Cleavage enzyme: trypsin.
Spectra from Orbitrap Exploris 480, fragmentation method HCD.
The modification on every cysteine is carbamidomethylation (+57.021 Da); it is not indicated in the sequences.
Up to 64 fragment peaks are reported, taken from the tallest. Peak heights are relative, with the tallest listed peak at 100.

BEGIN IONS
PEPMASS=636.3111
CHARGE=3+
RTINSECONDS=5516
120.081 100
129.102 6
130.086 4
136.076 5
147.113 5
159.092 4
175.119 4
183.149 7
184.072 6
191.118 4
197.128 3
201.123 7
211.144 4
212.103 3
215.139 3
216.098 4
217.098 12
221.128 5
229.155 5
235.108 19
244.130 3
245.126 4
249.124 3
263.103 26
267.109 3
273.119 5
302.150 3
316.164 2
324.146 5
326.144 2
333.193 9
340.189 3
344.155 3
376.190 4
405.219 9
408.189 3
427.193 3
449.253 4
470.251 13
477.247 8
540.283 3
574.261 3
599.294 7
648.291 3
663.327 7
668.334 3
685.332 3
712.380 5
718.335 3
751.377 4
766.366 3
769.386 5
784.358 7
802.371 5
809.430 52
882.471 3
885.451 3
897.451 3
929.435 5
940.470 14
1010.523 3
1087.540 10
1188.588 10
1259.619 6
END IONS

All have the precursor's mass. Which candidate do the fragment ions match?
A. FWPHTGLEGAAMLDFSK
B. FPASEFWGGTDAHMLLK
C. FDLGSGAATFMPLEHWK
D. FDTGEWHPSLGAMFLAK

(C)

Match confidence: almost certain, 99%
Annotation: imm F at 120.081; y6 at 809.430; b2 at 263.103; a2 at 235.108; y7 at 940.470; y3 at 470.251; y8 at 1087.540; y9 at 1188.588; y2 at 333.193; y6 2+ at 405.219; internal-PLEH at 477.247; y4 at 599.294; internal-PLEHW at 663.327; internal-PL-CO at 183.149; y1-H2O at 129.102; y10 at 1259.619; y1 at 147.113; internal-TF-CO at 221.128; internal-HW at 324.146; b9-H2O at 802.371; internal-GSGA at 273.119; y5 at 712.380; internal-PL at 211.144; imm W at 159.092; y1-NH3 at 130.086; b3 at 376.190; internal-SGA at 216.098; internal-PLE at 340.189; internal-EH at 267.109; y14 2+ at 766.366; internal-TF at 249.124; internal-AAT at 244.130; y2-NH3 at 316.164